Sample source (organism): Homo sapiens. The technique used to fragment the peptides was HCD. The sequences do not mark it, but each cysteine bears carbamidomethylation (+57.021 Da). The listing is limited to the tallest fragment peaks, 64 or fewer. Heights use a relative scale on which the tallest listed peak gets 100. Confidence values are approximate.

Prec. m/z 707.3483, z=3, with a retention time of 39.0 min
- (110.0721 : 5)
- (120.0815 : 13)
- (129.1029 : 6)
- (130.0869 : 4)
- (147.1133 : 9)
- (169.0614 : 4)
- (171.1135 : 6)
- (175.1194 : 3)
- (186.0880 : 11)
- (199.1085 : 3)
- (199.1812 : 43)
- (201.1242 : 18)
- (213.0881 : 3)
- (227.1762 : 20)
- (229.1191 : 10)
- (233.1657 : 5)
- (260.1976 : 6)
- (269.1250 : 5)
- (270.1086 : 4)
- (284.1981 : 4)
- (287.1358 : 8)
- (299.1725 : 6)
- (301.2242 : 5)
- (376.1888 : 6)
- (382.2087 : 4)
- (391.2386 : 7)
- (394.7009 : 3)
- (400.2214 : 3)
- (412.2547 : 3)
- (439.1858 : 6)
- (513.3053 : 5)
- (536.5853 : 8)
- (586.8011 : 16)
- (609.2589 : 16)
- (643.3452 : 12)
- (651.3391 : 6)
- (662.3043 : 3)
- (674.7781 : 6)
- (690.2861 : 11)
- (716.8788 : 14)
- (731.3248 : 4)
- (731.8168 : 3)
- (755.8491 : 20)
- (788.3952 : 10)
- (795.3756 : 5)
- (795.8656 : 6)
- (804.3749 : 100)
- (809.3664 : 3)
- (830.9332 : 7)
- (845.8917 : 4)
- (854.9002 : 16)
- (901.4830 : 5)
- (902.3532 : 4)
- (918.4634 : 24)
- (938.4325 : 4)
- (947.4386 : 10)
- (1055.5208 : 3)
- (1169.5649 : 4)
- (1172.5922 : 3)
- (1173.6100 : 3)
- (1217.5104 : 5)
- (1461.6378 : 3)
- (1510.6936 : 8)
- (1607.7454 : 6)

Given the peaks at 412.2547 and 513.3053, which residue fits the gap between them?
The gap is 101.0506, which matches threonine (T), residue mass 101.0477.

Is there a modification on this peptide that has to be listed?
No modification to report.

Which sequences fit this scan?
LLGQTPPEDNHPDLSDMLK 0.99

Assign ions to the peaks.
110.0721 (Imm-H) | 129.1029 (y(1)-H2O+) | 130.0869 (y(1)-NH3+) | 147.1133 (y(1)+) | 171.1135 (LG internal) | 186.0880 (GQ internal) | 199.1085 (TP internal) | 199.1812 (a(2)+) | 201.1242 (LS internal) | 213.0881 (PD internal) | 227.1762 (b(2)+) | 229.1191 (DL internal) | 260.1976 (y(2)+) | 269.1250 (GQT-H2O internal) | 284.1981 (b(3)+) | 287.1358 (GQT internal) | 299.1725 (LGQ internal) | 391.2386 (y(3)+) | 400.2214 (LGQT internal) | 412.2547 (b(4)+) | 439.1858 (PPED internal) | 513.3053 (b(5)+) | 690.2861 (PPEDNH internal) | 755.8491 (y(13)++) | 795.3756 (y(14)-H2O++) | 795.8656 (y(14)-NH3++) | 804.3749 (y(14)++) | 845.8917 (y(15)-H2O++) | 854.9002 (y(15)++) | 918.4634 (y(8)+) | 938.4325 (y(17)-H2O++) | 947.4386 (y(17)++) | 1055.5208 (y(9)+) | 1169.5649 (y(10)+) | 1510.6936 (y(13)+) | 1607.7454 (y(14)+)

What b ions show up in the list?
b2, b3, b4 and b5.

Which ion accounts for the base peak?
mz=804.3749; ion=y(14)++; description=the last 14 residues (PPEDNHPDLSDMLK), charge 2+

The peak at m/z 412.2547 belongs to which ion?
Ion: b(4)+. m/z: 412.2547. Corresponds to the first 4 residues (LLGQ), charge 1+.